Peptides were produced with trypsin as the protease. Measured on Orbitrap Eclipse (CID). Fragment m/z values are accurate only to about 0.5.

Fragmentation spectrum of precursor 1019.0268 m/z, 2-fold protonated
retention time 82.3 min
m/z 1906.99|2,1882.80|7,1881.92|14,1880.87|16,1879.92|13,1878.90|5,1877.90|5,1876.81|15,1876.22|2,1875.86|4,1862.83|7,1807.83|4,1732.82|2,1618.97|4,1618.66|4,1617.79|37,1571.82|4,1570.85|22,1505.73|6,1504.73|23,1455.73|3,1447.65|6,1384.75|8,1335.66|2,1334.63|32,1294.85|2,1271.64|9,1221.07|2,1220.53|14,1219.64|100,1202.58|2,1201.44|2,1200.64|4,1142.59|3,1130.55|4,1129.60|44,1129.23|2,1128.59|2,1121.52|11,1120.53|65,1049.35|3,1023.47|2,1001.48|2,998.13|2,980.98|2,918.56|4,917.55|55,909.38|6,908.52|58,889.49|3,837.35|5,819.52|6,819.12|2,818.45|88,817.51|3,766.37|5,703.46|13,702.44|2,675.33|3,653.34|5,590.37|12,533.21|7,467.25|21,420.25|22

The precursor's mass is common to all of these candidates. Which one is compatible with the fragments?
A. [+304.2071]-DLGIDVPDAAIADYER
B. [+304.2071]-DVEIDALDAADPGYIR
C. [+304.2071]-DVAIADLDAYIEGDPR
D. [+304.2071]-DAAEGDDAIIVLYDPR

Choose A, [+304.2071]-DLGIDVPDAAIADYER. b and y ions matched: 25 for A, 3 for B, 8 for C and 4 for D.

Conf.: 99%
Annotated peaks: {"b1": 420.25, "y3": 467.25, "b2": 533.21, "b3": 590.37, "y5": 653.34, "a4": 675.33, "b4": 703.46, "y6": 766.37, "b5": 818.45, "y7": 837.35, "a6": 889.49, "y8": 908.52, "y8 iso1": 909.38, "b6": 917.55, "b6 iso1": 918.56, "y9": 1023.47, "y10": 1120.53, "y10 iso1": 1121.52, "b8": 1129.60, "b8 iso1": 1130.55, "b9": 1200.64, "b9 iso1": 1201.44, "y11-NH3": 1202.58, "y11": 1219.64, "y11 iso1": 1220.53, "b10": 1271.64, "y12": 1334.63, "y12 iso1": 1335.66, "b11": 1384.75, "y13": 1447.65, "b12": 1455.73, "y14": 1504.73, "y14 iso1": 1505.73, "b13": 1570.85, "b13 iso1": 1571.82, "y15": 1617.79, "y15 iso1": 1618.66, "b15": 1862.83}